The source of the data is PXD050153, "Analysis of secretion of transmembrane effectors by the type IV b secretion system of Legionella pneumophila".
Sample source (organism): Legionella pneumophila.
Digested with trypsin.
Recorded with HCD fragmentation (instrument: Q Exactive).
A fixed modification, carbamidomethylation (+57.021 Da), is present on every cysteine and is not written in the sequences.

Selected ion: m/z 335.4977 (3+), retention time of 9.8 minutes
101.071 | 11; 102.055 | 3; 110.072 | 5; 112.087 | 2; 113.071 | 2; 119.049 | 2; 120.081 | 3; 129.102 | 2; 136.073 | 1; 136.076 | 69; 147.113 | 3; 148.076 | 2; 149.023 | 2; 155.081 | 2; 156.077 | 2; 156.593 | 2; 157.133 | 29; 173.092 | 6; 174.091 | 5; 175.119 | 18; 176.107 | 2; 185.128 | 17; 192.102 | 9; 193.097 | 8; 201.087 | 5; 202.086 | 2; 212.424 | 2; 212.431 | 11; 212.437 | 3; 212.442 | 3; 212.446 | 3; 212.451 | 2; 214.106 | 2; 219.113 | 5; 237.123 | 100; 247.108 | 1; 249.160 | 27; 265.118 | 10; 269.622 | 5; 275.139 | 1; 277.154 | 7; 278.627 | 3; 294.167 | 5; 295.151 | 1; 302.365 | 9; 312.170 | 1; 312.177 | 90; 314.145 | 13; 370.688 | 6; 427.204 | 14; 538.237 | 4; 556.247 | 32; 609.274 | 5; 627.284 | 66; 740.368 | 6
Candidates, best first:
1. TYLAEDHR | 99%
Elemental formula: C43H65N13O15 | Matched intensity: 85% | Backbone bonds with an ion: 6 of 7 | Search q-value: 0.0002
Peak annotations: Imm-E (102.055) | Imm-H (110.072) | Imm-R-17 (112.087) | Imm-Y (136.076) | y2(2+) (156.593) | internal-LA-28 (157.133) | internal-AE-28 (173.092) | y1 (175.119) | internal-LA (185.128) | internal-AE (201.087) | y3(2+) (214.106) | a2 (237.123) | b2-18 (247.108) | internal-YL-28 (249.160) | b2 (265.118) | y4-18(2+) (269.622) | internal-YL (277.154) | y4(2+) (278.627) | y2-18 (294.167) | y2-17 (295.151) | y2 (312.177) | y5(2+) (314.145) | y6(2+) (370.688) | y3 (427.204) | y4-18 (538.237) | y4 (556.247) | y5-18 (609.274) | y5 (627.284) | y6 (740.368)